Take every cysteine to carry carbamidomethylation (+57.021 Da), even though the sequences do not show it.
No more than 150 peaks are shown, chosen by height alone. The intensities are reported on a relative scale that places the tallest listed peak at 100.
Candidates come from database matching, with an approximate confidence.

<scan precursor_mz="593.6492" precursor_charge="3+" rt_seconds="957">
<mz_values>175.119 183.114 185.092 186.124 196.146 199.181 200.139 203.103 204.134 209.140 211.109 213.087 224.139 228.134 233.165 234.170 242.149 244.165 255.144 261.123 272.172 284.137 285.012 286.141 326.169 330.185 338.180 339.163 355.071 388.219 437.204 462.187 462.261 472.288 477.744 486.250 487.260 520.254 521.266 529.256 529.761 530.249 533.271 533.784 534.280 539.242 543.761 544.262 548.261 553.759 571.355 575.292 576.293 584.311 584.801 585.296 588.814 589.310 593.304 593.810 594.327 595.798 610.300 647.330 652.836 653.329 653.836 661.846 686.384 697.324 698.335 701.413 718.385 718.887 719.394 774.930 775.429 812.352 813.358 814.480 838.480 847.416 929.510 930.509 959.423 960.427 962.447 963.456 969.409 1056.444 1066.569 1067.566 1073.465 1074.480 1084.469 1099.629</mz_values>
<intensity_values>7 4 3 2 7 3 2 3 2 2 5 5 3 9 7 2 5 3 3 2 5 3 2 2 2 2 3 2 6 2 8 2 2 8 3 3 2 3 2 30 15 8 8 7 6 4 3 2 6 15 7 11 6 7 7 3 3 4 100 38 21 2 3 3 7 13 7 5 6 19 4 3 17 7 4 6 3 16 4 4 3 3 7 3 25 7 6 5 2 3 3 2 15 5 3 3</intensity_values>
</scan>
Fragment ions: 175.119 y(1) +R | 272.172 y(2) +P | 186.124 y(3)++ +V | 472.288 y(4) +T | 571.355 y(5) +V | 686.384 y(6) +D | 814.480 y(7) +K | 929.510 y(8) +D | 1066.569 y(9) +H | 533.784 y(9)++ | 661.846 y(11)++ +QQ | 718.385 y(12)++ +L | 774.930 y(13)++ +L | 255.144 y(2)-NH3 | 228.134 y(4)-NH3++ | 588.814 y(10)-H2O++ | 652.836 y(11)-H2O++ | 653.329 y(11)-NH3++ | 213.087 b(2)-H2O | 326.169 b(3)-H2O | 595.798 b(10)-H2O++ | 203.103 a(2) | 653.836 y(11)-NH3++ isotope | 718.887 y(12)++ isotope | 719.394 y(12)++ 2nd isotope | 775.429 y(13)++ isotope | 930.509 y(8) isotope | 1067.566 y(9) isotope
Top candidate: ETLLQQHDKDVTVPR, 99%
Mods: none; Calculated monoisotopic mass: 1777.9323 Da; Explained intensity: 23%; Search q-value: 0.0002; Protein match: IQ domain-containing protein N (IQCN, A0A8U0S9D6)
Probably mixed in: INFDSNSAYR/2 at m/z 593.78, with 338.180 y(2) | 610.300 y(5) | 697.324 y(6) | 812.352 y(7) | 959.423 y(8) | 1073.465 y(9)

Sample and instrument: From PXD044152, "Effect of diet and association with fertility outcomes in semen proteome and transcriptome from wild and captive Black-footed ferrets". The biological material was derived from Mustela nigripes. Conditions of this sample: material: semen (pooled by diet group); method: C18 nanoLC 60 min, Orbitrap Exploris 480, data-dependent acquisition. Digestion was done with trypsin.